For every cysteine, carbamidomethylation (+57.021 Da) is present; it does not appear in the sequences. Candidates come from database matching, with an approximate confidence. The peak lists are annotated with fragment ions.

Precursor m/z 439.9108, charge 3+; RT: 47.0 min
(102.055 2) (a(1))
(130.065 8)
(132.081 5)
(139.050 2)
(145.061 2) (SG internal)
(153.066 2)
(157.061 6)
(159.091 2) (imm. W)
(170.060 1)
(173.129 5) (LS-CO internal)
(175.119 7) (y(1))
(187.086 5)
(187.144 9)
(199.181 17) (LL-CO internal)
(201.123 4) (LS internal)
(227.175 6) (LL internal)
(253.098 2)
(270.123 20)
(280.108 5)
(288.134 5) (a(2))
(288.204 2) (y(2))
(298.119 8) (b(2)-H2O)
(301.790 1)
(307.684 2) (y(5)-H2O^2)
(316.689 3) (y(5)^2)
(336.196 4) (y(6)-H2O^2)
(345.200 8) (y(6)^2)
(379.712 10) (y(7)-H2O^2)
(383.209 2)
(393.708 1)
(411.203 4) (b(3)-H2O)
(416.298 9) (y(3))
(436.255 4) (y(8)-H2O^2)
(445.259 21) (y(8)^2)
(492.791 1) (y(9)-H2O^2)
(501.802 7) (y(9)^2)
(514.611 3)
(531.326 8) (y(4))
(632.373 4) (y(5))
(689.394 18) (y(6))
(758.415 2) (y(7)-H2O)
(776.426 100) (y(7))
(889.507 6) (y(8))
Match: EWLLSGTN[Deamidated]KLR (99%)
Formula: C59H96N16O18
Precursor error: +1.3 ppm
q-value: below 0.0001
Species: Sordaria macrospora
Order taken from the database: E1-W2

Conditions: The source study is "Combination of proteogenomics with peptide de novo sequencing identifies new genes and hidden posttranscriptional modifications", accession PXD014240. Sample source (organism): Sordaria macrospora. Protease used: trypsin.